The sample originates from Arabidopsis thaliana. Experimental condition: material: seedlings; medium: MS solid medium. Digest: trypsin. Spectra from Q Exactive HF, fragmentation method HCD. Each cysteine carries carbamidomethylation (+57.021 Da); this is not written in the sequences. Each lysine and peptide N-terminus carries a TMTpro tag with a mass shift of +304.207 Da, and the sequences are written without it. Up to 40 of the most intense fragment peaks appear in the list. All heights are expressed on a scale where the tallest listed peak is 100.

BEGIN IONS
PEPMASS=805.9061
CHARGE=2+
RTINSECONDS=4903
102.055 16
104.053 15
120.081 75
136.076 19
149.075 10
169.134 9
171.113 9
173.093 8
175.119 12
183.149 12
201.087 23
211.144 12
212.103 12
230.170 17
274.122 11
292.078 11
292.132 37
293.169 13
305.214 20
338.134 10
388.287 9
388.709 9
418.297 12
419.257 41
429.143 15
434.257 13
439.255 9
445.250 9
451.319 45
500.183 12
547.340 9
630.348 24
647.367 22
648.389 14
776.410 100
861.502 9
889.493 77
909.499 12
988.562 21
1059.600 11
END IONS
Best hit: NLDELVAEMCL
Match probability: 99%
Competing matches: none
Modified residues: only the fixed ones; Formula: C62[13C]7H116N14[15N]2O23S2; Monoisotopic mass: 1609.8016 Da; Mass error: -2.5 ppm; Measured neutral mass: 1609.798 Da
Fragment assignments: 292.132 (y2), 419.257 (b1), 647.367 (b3), 776.410 (b4), 889.493 (b5), 988.562 (b6), 1059.600 (b7), 274.122 (y2-H2O), 861.502 (a5), 171.113 (int. VA), 173.093 (int. AE-CO), 201.087 (int. AE), 292.078 (int. MC), 102.055 (immonium E), 104.053 (immonium M), 305.214 (cleaved tag)